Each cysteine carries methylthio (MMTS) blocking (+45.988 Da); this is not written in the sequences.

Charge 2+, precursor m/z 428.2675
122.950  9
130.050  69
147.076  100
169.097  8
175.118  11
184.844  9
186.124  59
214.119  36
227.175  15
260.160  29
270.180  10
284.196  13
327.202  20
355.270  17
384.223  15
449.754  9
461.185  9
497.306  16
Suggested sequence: NVLLGVLQ, probability 0.98
Elemental formula: C39H70N10O11; Mass error: -2.5 ppm; Share of listed intensity explained: 81%; Measured neutral mass: 854.520 Da
Matched peaks: 130.050 y1-NH3, 147.076 y1, 186.124 a2, 214.119 b2, 227.175 internal LL, 260.160 y2, 270.180 internal LGV, 284.196 internal LLG, 327.202 b3, 497.306 b5

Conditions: Sample organism: Marchantia polymorpha. Digestion of the proteins employed trypsin. Setup: Orbitrap Exploris 480, HCD.